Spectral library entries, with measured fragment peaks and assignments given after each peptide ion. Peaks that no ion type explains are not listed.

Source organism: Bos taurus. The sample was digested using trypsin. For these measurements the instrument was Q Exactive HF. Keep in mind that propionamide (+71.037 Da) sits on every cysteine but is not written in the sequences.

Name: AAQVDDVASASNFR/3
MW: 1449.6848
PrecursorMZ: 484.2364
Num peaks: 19
101.071 236 imm. Q
115.087 241 a2
120.081 141 imm. F
131.082 251 internal AS-28
143.082 263 b2
159.078 198 internal AS
171.113 117 internal VA
175.119 373 y1
271.140 250 b3
330.131 159 internal VDD
332.164 174 y6-18^2
370.210 123 b4
523.262 710 y4
594.300 397 y5
600.258 266 b6
681.331 999 y6
699.331 168 b7
734.357 254 y7-18
752.369 366 y7
P(correct): 99%

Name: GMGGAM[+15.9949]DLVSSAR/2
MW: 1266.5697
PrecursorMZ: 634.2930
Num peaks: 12
161.074 334 a2
175.119 234 y1
186.087 182 internal GGA
189.070 290 b2
420.220 999 y4
447.722 228 y8^2
519.288 800 y5
632.373 360 y6
747.393 761 y7
894.435 460 y8
1015.523 250 y11-64
1079.509 263 y11
P(correct): 99%